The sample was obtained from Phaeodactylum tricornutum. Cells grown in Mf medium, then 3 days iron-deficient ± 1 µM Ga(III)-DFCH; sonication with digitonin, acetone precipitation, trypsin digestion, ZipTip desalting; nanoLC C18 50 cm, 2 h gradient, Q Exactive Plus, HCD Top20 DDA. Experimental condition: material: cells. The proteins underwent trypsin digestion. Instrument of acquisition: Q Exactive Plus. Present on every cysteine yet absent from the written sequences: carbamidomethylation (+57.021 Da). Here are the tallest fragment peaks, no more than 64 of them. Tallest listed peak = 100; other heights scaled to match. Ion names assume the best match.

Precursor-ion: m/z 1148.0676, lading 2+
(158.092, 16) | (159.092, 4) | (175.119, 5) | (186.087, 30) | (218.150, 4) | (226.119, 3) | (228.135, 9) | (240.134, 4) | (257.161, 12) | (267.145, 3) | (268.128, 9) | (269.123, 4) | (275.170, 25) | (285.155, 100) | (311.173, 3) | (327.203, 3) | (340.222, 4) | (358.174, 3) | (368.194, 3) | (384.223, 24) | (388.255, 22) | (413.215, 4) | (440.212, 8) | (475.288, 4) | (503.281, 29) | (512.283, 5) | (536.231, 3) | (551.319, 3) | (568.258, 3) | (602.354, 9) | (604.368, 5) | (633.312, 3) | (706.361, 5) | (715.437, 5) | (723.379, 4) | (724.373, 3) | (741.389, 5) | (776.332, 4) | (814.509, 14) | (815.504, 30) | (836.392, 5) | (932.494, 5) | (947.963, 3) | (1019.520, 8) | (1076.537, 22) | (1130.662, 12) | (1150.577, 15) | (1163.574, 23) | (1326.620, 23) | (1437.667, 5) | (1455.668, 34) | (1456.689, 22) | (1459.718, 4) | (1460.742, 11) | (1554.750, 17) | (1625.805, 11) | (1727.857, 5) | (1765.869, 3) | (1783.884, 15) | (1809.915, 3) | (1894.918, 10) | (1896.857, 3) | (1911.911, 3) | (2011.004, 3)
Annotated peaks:
ion	m/z
y2 +AK	218.150
y3 +G	275.170
y4 +I	388.255
y5 +D	503.281
y6 +V	602.354
y7 +L	715.437
y9 +GC	932.494
y10 +S	1019.520
y11 +G	1076.537
y12 +S	1163.574
y13 +Y	1326.620
y14 +E	1455.668
y15 +V	1554.750
y16 +A	1625.805
y18 +GT	1783.884
y19 +Q	1911.911
y20 +V	2011.004
b2 +NA	186.087
b3 +V	285.155
b4 +V	384.223
b5 +Q	512.283
b8 +GTA	741.389
y14-H2O	1437.667
y18-H2O	1765.869
y19-NH3	1894.918
y19-NH3++	947.963
b3-H2O	267.145
b3-NH3	268.128
b8-H2O	723.379
b8-NH3	724.373
a2	158.092
a3	257.161
internal VQ	228.135
internal VVQ	327.203
internal QGTA	358.174
Top candidate: NAVVQGTAVEYSGSGCLVDIGAK (99%)
PTMs: only the fixed ones
Elemental formula: C97H159N27O35S
Theoretical neutral mass: 2294.1213 Da
Error: -0.3 ppm
Source protein: S1 motif domain-containing protein (PHATRDRAFT_10847, B7FU58)
Taxon: Phaeodactylum tricornutum
Neutral mass: 2294.121 Da